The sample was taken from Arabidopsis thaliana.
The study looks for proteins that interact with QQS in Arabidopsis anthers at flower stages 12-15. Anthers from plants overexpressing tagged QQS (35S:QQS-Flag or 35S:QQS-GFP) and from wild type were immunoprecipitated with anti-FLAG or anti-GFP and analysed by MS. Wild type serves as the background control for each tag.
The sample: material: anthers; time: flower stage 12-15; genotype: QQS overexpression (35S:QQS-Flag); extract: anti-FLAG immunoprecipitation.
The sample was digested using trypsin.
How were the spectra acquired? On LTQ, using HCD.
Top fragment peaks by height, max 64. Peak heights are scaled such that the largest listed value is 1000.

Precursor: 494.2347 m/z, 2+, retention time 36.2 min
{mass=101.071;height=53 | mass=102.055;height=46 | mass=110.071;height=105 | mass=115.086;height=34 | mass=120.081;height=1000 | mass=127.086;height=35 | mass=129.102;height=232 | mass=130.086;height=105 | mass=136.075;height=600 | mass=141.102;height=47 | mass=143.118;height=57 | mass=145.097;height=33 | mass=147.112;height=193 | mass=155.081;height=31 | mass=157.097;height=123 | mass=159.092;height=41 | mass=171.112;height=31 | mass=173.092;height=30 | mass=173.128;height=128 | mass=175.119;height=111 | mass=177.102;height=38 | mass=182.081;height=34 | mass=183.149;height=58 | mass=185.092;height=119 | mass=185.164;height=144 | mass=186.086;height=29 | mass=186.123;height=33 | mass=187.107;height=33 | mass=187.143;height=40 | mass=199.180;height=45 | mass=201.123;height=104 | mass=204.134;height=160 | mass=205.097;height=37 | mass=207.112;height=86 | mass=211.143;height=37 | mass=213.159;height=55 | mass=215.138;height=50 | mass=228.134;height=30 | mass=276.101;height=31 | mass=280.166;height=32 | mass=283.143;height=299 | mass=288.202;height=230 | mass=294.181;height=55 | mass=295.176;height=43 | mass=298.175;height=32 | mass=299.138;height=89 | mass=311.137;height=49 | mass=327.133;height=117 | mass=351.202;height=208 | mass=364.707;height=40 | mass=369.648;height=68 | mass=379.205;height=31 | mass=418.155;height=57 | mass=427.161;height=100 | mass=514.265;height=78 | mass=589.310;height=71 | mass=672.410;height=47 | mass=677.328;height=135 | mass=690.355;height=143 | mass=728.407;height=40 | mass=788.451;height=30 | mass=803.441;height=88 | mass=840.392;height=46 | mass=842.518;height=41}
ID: FYYYFGK
Certainty: 0.99
Modifications: none
Elemental formula: C53H62N8O11
Theoretical neutral mass: 986.4538 Da
Precursor error: +1.1 ppm
Explained intensity: 54%
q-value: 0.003
Observed mass: 986.455 Da
Residues whose order the peaks leave open: none
Interpreted peaks: 120.08 [imm F]; 136.08 [imm Y]; 283.14 [a2]; 129.10 [y1-H2O]; 351.20 [y3]; 147.11 [y1]; 204.13 [y2]; 677.33 [y5]; 327.13 [int YY]; 130.09 [y1-NH3]; 299.14 [int YY-CO]; 514.27 [y4]; 311.14 [b2]; 840.39 [y6]; 177.10 [int FG-CO]; 205.10 [int FG]; 186.12 [y2-H2O]; 187.11 [y2-NH3]